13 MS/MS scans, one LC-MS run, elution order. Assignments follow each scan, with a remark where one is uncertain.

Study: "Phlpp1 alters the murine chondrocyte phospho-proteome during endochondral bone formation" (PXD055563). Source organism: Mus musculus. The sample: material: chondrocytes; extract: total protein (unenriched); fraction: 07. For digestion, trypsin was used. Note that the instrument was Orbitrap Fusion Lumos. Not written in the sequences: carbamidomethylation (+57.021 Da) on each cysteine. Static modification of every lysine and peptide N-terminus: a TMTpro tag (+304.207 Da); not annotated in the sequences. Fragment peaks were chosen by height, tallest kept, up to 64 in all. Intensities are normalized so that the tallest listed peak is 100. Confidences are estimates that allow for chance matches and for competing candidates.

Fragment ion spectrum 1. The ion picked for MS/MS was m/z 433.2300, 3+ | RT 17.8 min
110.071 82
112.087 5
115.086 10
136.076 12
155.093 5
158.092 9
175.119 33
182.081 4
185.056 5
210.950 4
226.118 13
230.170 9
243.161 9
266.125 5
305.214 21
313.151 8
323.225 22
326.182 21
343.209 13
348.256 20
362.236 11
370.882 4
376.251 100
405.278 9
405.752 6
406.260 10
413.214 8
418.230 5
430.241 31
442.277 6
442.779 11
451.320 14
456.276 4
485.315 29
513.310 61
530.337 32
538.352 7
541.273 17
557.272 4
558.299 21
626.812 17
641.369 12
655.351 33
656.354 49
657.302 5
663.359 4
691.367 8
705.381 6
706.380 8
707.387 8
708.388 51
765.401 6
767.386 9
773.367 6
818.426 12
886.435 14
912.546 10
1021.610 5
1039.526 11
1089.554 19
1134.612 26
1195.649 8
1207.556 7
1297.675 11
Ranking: {"AHQCGPAPR": 0.35}
Explained peaks:
110.071 82 Imm-H
112.087 5 Imm-R-NH3
115.086 10 none
136.076 12 none
155.093 5 none
158.092 9 y1-NH3
175.119 33 y1
182.081 4 none
185.056 5 none
210.950 4 none
226.118 13 int. GPA
230.170 9 none
243.161 9 none
266.125 5 none
305.214 21 cleaved tag
313.151 8 none
323.225 22 none
326.182 21 y3-NH3
343.209 13 y3
348.256 20 a1
362.236 11 none
370.882 4 none
376.251 100 b1
405.278 9 none
405.752 6 none
406.260 10 none
413.214 8 none
418.230 5 none
430.241 31 none
442.277 6 none
442.779 11 none
451.320 14 none
456.276 4 none
485.315 29 a2
513.310 61 b2
530.337 32 none
538.352 7 none
541.273 17 none
557.272 4 none
558.299 21 none
626.812 17 none
641.369 12 b3
655.351 33 none
656.354 49 none
657.302 5 none
663.359 4 none
691.367 8 none
705.381 6 none
706.380 8 none
707.387 8 none
708.388 51 none
765.401 6 none
767.386 9 none
773.367 6 none
818.426 12 none
886.435 14 none
912.546 10 none
1021.610 5 none
1039.526 11 none
1089.554 19 none
1134.612 26 none
1195.649 8 none
1207.556 7 none
1297.675 11 p

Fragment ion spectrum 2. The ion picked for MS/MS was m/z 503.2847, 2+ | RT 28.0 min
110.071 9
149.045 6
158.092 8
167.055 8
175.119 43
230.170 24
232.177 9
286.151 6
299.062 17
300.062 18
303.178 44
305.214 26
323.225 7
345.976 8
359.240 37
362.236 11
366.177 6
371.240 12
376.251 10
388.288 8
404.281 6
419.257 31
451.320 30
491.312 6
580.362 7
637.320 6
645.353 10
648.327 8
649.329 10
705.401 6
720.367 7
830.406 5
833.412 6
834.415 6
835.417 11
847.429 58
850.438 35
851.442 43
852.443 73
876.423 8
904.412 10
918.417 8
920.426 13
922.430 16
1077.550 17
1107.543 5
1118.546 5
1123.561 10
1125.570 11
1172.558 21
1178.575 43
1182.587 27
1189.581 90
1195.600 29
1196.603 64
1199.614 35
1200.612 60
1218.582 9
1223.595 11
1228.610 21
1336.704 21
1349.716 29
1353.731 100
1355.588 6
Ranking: no confident match

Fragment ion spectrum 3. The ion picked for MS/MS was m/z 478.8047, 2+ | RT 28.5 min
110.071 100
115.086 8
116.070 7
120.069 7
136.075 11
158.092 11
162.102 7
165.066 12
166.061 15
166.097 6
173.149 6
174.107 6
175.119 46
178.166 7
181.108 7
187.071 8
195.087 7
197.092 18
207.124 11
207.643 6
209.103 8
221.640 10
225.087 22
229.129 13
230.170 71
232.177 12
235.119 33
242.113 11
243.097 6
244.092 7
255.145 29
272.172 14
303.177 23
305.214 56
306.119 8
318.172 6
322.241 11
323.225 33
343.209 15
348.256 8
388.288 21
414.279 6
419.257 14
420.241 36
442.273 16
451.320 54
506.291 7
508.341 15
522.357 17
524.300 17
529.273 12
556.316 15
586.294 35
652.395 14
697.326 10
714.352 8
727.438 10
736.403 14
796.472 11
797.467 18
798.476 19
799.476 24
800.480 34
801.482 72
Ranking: no peptide assigned

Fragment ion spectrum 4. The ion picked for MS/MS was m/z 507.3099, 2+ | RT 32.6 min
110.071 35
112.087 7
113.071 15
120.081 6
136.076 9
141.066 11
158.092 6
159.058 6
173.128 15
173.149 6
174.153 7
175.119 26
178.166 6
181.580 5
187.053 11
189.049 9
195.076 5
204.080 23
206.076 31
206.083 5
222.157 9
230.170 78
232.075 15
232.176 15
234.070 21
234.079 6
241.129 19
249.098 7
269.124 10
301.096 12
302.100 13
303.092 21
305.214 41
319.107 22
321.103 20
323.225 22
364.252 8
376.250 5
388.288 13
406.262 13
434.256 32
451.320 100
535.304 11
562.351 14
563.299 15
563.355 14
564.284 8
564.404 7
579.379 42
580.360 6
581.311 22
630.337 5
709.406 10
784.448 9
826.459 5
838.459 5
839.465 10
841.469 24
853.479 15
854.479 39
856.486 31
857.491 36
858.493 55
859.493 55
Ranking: no peptide assigned

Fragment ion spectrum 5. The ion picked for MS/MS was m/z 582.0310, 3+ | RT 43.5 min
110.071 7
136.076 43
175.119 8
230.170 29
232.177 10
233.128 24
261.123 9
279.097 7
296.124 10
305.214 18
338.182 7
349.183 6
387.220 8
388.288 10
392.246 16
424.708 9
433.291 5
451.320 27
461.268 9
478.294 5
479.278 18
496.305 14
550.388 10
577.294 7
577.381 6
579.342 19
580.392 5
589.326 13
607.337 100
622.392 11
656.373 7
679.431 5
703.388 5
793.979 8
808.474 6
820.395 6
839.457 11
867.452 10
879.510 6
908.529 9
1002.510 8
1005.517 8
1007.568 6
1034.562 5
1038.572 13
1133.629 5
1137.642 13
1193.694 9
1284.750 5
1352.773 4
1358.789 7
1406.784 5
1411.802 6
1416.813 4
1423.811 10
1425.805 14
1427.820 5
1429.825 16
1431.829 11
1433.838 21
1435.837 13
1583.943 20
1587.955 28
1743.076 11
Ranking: {"KQAEEVK": 0.90}
Molecular formula: C59[13C]21H137N13[15N]6O22
Explained peaks:
110.071 7 none
136.076 43 none
175.119 8 none
230.170 29 none
232.177 10 none
233.128 24 none
261.123 9 none
279.097 7 none
296.124 10 none
305.214 18 cleaved tag
338.182 7 none
349.183 6 none
387.220 8 none
388.288 10 none
392.246 16 none
424.708 9 none
433.291 5 b2(2+)
451.320 27 y1
461.268 9 none
478.294 5 none
479.278 18 none
496.305 14 none
550.388 10 y2
577.294 7 none
577.381 6 none
579.342 19 none
580.392 5 none
589.326 13 none
607.337 100 none
622.392 11 none
656.373 7 none
679.431 5 y3
703.388 5 none
793.979 8 none
808.474 6 y4
820.395 6 none
839.457 11 none
867.452 10 none
879.510 6 y5
908.529 9 none
1002.510 8 none
1005.517 8 none
1007.568 6 y6
1034.562 5 none
1038.572 13 none
1133.629 5 none
1137.642 13 none
1193.694 9 none
1284.750 5 none
1352.773 4 none
1358.789 7 none
1406.784 5 none
1411.802 6 none
1416.813 4 none
1423.811 10 none
1425.805 14 none
1427.820 5 none
1429.825 16 none
1431.829 11 none
1433.838 21 none
1435.837 13 none
1583.943 20 none
1587.955 28 none
1743.076 11 none

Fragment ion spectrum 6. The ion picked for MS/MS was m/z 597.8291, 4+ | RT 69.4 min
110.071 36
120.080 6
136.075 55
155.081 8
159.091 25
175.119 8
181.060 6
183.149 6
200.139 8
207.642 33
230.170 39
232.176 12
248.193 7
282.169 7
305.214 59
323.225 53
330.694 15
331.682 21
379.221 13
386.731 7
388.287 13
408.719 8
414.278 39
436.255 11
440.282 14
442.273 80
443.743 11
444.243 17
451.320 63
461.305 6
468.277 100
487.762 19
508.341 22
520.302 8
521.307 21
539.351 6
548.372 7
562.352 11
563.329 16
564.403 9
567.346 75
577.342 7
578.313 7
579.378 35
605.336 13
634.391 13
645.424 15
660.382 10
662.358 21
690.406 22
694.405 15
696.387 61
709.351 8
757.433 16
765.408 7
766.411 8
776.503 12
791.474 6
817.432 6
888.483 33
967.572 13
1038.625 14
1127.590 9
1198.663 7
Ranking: {"MAEAEGSSPLLLQPPPPPPR": 0.50}
Explained peaks:
110.071 36 none
120.080 6 none
136.075 55 none
155.081 8 none
159.091 25 none
175.119 8 y1
181.060 6 none
183.149 6 none
200.139 8 none
207.642 33 none
230.170 39 none
232.176 12 none
248.193 7 none
282.169 7 y5(2+)
305.214 59 cleaved tag
323.225 53 none
330.694 15 y6(2+)
331.682 21 none
379.221 13 y7(2+)
386.731 7 none
388.287 13 none
408.719 8 none
414.278 39 none
436.255 11 b1
440.282 14 none
442.273 80 none
443.743 11 none
444.243 17 none
451.320 63 none
461.305 6 none
468.277 100 none
487.762 19 none
508.341 22 none
520.302 8 none
521.307 21 none
539.351 6 none
548.372 7 none
562.352 11 none
563.329 16 y5
564.403 9 none
567.346 75 none
577.342 7 none
578.313 7 none
579.378 35 none
605.336 13 none
634.391 13 none
645.424 15 none
660.382 10 y6
662.358 21 none
690.406 22 none
694.405 15 none
696.387 61 none
709.351 8 none
757.433 16 y7
765.408 7 none
766.411 8 none
776.503 12 none
791.474 6 none
817.432 6 none
888.483 33 none
967.572 13 none
1038.625 14 none
1127.590 9 none
1198.663 7 none

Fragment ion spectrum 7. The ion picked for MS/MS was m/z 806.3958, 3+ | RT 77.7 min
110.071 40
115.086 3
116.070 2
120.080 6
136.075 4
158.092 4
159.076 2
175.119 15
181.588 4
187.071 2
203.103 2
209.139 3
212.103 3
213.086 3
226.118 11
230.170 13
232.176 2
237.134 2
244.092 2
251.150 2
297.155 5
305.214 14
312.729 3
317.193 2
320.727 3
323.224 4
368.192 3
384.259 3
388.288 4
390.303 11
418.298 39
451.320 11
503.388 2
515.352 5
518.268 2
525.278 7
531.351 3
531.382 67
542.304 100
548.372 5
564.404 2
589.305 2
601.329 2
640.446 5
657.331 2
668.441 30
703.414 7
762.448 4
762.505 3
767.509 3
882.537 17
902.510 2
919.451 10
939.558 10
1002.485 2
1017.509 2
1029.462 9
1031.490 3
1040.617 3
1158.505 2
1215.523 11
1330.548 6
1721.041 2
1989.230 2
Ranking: unassigned

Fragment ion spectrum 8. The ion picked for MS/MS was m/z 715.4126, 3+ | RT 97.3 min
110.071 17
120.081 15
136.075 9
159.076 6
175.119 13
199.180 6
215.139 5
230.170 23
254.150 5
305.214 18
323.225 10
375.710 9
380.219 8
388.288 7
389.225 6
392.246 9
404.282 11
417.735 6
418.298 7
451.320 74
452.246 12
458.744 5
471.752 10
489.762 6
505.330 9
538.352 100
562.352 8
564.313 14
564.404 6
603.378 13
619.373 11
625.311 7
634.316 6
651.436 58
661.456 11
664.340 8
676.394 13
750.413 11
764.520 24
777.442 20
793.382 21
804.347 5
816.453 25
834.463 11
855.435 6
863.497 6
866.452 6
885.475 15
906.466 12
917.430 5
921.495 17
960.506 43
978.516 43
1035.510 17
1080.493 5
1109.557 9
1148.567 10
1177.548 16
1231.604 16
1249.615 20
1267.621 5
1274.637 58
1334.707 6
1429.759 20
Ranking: no reliable match

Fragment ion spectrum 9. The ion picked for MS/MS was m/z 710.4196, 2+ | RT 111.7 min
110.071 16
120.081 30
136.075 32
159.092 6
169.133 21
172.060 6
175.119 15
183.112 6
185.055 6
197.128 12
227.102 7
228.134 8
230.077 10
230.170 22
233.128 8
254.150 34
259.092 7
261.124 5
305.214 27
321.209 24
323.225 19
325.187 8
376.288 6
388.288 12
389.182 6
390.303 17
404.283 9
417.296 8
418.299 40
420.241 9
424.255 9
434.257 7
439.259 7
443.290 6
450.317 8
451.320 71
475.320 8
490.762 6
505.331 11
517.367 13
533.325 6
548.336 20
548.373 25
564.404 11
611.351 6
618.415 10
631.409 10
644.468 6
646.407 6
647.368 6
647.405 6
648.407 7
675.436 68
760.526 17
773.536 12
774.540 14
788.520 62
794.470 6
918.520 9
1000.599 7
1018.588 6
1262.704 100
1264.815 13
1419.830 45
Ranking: not identified

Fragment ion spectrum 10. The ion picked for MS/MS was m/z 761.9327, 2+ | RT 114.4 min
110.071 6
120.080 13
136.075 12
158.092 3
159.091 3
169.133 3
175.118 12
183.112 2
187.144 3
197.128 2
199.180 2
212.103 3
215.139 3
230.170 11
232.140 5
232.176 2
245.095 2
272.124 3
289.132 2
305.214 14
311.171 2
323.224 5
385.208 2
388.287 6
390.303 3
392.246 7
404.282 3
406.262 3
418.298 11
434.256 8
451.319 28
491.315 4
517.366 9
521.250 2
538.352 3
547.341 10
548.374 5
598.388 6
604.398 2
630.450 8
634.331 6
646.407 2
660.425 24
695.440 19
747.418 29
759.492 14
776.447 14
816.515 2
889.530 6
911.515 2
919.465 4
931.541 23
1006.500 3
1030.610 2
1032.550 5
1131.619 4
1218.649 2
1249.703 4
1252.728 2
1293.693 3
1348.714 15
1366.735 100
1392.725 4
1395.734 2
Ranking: no reliable match
A peptide near this m/z would explain some peaks: EILVGDVGATITDPFK/3 at m/z 761.77, with 451.319 -> y1, 547.341 -> b2, 598.388 -> y2, 660.425 -> b3, 695.440 -> y3, 759.492 -> b4, 816.515 -> b5, 911.515 -> y5, 931.541 -> b6, 1030.610 -> b7

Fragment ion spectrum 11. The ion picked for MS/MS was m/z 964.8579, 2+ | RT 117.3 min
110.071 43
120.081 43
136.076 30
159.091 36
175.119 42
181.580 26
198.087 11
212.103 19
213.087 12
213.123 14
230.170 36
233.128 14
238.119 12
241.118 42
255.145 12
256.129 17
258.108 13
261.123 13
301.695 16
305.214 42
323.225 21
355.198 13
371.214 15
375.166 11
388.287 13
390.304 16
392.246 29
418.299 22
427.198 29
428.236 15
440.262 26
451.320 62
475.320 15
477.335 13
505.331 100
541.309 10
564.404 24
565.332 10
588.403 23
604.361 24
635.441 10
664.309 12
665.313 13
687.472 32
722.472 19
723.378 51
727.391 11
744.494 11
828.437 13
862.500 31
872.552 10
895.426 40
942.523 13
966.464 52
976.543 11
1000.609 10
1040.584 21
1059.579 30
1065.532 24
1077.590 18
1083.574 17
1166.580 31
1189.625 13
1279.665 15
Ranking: no confident match
A peptide near this m/z would explain some peaks: SIPPYNTEVTETTIVITWTPAPR/3 at m/z 964.19, with 175.119 -> y1, 440.262 -> y4, 505.331 -> b2, 541.309 -> y5, 727.391 -> y6, 828.437 -> y7, 862.500 -> b5, 976.543 -> b6, 1040.584 -> y9, 1077.590 -> b7

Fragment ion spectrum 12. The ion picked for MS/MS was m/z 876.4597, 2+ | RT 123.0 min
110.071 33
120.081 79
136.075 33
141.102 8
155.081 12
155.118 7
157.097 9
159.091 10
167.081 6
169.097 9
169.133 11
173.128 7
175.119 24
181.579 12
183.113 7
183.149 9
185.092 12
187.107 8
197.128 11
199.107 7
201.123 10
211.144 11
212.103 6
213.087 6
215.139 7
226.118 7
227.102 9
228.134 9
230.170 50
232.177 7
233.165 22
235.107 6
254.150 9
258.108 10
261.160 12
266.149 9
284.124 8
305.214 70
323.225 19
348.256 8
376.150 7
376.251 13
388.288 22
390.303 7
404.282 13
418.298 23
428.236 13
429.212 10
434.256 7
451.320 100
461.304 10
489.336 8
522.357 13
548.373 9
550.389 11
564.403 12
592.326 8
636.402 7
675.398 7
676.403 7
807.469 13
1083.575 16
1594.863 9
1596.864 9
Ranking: no reliable match

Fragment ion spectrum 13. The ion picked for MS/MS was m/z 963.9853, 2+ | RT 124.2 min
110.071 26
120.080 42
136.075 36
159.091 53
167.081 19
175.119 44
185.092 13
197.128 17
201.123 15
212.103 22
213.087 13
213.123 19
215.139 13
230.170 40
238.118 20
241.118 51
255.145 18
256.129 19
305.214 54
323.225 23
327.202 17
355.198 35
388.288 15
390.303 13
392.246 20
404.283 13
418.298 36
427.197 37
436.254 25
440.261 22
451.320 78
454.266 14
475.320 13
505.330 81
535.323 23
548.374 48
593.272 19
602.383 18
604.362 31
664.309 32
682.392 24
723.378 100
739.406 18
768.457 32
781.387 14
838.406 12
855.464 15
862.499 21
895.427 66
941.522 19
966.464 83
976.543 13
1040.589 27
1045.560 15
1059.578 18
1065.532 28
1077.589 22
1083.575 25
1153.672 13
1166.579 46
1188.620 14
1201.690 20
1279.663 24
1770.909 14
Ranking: unidentified